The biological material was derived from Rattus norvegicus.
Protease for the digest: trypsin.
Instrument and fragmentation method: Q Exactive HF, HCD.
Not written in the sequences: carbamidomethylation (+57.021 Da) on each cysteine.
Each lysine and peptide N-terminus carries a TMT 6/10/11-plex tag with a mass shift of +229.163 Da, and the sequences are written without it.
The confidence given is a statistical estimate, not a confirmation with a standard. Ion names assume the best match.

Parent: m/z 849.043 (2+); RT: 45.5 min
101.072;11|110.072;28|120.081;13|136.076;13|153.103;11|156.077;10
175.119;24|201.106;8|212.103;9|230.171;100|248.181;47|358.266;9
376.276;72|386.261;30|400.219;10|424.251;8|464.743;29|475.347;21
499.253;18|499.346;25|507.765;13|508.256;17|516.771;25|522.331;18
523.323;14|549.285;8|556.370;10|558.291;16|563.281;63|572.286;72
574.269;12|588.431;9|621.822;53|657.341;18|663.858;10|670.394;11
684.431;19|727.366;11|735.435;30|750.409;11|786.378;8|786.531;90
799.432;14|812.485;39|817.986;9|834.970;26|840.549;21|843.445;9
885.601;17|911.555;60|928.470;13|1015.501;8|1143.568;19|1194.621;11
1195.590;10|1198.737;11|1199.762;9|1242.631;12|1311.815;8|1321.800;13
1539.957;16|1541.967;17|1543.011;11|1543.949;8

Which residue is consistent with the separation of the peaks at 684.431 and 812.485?
The separation is 128.054, consistent with glutamine (Q) at residue mass 128.059.

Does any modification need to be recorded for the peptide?
No modifications to list.

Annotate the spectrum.
376.276 y1 +K
475.347 y2 +V
588.431 y3 +L
786.531 y5 +PT
885.601 y6 +V
1198.737 y9 +GQQ
1311.815 y10 +L
386.261 b2 +GV
499.346 b3 +L
556.370 b4 +G
684.431 b5 +Q
812.485 b6 +Q
911.555 b7 +V
1321.800 b11
358.266 a2
101.072 Imm-Q
230.171 tag ion

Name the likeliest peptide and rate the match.
GVLGQQVPTLVK 0.99

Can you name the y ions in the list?
y1, y2, y3, y5, y6, y9 and y10.

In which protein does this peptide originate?
Hereditary hemochromatosis protein homolog (Hfe, O35799), residues 213 to 224.

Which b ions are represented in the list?
b2, b3, b4, b5, b6, b7 and b11.

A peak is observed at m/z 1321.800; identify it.
The signal at m/z 1321.800 is annotated b11: the first 11 residues (GVLGQQVPTLV), charge 1+.